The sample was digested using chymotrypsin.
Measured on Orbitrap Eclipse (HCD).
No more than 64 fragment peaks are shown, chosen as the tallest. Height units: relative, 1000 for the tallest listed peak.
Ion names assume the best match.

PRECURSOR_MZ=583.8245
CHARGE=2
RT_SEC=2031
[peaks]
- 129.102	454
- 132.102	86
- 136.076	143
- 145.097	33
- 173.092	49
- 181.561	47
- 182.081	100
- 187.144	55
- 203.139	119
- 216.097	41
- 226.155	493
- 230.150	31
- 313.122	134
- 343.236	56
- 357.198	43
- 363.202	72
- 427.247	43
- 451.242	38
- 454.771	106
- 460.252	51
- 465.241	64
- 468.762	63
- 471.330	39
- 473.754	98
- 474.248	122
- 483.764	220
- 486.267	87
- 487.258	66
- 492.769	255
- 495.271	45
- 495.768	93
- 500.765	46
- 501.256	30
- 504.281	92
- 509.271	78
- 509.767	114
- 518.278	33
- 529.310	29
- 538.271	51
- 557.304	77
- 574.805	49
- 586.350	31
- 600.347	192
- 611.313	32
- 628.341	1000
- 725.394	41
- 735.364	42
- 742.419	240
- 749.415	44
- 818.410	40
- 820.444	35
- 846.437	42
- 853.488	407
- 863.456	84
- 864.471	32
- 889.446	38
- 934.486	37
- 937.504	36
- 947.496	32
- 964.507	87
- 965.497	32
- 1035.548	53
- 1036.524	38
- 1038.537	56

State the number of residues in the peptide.
10 residues long.

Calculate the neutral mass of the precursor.
(m/z − 1.00728) × 2 = 1165.634 Da.

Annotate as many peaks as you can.
132.102: y1, 203.139: y2, 937.504: y8, 1038.537: y9, 230.150: b2, 343.236: b3, 471.330: b4, 586.350: b5, 749.415: b6, 863.456: b7, 964.507: b8, 1035.548: b9, 518.278: b9^2, 460.252: y8-18^2, 846.437: b7-17, 947.496: b8-17, 473.754: b8-18^2, 474.248: b8-17^2, 509.271: b9-18^2, 509.767: b9-17^2, 136.076: imm Y

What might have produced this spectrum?
KTLKDYNTAL [99%]

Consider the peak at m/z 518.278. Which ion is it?
m/z 518.278 is assigned as b9^2, that is, the first 9 residues (KTLKDYNTA), charge 2+.

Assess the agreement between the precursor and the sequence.
Theory gives m/z 583.8244; the error is then +0.1 ppm.

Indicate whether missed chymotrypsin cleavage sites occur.
Count: 2. Location: after L3 and Y6.

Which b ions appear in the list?
b2, b3, b4, b5, b6, b7, b8 and b9.